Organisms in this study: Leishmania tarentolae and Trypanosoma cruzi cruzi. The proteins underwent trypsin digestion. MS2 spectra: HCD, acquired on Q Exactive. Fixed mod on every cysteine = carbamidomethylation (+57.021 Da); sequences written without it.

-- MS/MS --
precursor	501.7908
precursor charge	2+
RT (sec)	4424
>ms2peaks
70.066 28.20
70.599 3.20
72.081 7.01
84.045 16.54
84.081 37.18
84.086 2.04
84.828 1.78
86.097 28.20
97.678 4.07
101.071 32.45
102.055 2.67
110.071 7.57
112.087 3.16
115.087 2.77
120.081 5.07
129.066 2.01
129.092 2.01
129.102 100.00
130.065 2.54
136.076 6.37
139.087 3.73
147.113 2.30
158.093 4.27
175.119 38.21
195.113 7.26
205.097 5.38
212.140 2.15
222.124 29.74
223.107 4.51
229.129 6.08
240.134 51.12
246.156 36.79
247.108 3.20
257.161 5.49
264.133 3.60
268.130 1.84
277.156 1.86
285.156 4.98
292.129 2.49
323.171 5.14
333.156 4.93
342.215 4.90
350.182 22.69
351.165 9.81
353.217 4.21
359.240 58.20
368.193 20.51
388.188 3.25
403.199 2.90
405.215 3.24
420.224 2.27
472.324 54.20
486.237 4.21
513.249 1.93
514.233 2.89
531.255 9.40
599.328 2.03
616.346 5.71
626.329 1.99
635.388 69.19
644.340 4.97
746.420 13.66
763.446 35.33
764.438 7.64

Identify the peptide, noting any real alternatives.
(pyro)-QKQYLLAR
ID confidence: very high, 99%

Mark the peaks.
- y5, 635.39
- y3, 359.24
- y4, 472.32
- b2, 240.13
- y1, 175.12
- immonium K-NH3, 84.08
- y2, 246.16
- y6, 763.45
- immonium Q, 101.07
- b2-H2O, 222.12
- immonium L/I, 86.10
- b3-H2O, 350.18
- b3, 368.19
- a1, 84.05
- y6-NH3, 746.42
- b3-NH3, 351.17
- b4, 531.26
- immonium Y, 136.08
- y2-NH3, 229.13
- a5, 616.35
- int KQ, 257.16
- b5, 644.34
- y3-NH3, 342.22
- b2-NH3, 223.11
- y1-NH3, 158.09
- int QY-CO, 264.13
- int QYL, 405.22
- immonium R-NH3, 112.09
- b4-NH3, 514.23
- int QY, 292.13
- int KQY, 420.22
- a2, 212.14
- b5-H2O, 626.33
- b4-H2O, 513.25
- int YL, 277.16

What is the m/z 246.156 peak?
The signal at m/z 246.156 corresponds to y2, namely the last 2 residues (AR), charge 1+.

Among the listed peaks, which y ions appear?
y1, y2, y3, y4, y5 and y6.

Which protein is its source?
Small ribosomal subunit protein mS29 (LtaPh_1200400, A0A640KGW8, Leishmania tarentolae), residues 476 to 483.